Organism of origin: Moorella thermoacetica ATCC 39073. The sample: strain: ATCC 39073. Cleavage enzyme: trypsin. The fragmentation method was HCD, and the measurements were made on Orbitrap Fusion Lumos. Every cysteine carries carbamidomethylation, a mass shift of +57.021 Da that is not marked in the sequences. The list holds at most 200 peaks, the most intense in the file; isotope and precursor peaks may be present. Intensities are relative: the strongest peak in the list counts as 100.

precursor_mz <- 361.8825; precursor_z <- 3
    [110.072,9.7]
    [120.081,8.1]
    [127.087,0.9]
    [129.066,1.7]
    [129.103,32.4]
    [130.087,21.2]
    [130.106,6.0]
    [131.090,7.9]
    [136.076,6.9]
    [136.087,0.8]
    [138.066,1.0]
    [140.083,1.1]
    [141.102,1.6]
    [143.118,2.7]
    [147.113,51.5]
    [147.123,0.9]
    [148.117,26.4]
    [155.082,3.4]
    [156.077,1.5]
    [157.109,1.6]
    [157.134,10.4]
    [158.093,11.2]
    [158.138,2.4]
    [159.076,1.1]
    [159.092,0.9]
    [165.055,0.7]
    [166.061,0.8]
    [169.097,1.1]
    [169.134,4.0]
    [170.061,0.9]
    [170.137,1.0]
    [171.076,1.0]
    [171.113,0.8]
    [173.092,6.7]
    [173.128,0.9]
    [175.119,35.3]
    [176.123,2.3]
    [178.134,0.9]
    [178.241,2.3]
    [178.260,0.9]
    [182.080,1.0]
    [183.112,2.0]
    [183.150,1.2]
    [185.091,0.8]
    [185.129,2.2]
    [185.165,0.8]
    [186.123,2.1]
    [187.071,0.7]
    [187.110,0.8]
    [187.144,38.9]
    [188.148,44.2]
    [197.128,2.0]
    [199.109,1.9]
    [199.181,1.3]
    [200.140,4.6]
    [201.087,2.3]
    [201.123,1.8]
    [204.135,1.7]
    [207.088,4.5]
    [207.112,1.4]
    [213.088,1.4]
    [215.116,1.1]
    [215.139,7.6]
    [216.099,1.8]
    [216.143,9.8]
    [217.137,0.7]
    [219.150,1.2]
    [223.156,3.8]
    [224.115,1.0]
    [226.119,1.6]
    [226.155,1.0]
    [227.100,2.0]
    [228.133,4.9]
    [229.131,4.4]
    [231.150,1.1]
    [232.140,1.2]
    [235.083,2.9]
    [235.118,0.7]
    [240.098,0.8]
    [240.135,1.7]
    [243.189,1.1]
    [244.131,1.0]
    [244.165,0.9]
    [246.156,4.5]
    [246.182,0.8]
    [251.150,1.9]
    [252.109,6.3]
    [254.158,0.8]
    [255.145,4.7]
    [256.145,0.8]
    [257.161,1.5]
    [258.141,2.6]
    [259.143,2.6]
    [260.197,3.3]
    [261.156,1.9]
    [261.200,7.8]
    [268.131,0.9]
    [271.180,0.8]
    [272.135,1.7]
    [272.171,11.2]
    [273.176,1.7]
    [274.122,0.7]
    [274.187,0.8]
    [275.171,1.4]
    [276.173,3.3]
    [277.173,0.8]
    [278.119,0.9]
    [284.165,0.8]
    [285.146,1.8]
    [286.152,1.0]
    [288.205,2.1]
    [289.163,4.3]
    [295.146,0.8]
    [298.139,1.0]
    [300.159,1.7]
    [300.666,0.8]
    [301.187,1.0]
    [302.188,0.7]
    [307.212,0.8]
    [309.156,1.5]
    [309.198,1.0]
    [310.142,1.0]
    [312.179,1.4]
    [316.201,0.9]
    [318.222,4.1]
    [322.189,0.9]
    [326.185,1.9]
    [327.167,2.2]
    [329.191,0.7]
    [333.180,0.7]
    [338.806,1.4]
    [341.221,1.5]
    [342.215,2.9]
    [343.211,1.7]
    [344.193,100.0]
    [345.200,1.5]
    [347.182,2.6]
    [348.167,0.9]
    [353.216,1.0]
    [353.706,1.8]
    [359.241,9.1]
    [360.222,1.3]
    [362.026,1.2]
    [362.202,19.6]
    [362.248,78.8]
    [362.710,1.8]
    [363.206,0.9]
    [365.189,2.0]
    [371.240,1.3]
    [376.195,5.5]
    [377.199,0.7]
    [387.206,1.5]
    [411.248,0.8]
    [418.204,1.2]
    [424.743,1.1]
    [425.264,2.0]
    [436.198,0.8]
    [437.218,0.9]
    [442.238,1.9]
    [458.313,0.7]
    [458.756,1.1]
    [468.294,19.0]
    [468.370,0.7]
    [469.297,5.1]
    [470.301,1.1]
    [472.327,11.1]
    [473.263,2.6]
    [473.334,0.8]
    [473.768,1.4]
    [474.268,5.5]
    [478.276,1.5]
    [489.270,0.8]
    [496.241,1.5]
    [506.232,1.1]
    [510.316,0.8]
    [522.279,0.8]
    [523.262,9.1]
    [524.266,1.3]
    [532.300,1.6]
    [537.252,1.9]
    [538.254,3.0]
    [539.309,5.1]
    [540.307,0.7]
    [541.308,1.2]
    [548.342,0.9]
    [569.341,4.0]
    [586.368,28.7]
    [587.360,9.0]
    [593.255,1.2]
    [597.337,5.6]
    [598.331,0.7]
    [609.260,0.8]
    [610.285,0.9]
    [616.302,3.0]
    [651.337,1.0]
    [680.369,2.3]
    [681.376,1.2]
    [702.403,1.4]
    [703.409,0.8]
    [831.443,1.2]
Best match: KFKPDPVPR - 99%
PTMs: none
Mass error: +1.8 ppm
Residues the ladder does not order: P4-D5
Fragment assignments:
175.119,y1
272.171,y2
371.240,y3
186.123,y3^2+
468.294,y4
680.369,y6
478.276,y8^2+
276.173,b2
157.109,y1-H2O
158.093,y1-NH3
255.145,y2-NH3
259.143,b2-NH3
598.331,b5-H2O
300.159,b5-NH3^2+
120.081,imm(F)
176.123,y1 iso1
256.145,y2-NH3 iso1
273.176,y2 iso1
469.297,y4 iso1
470.301,y4 iso2
681.376,y6 iso1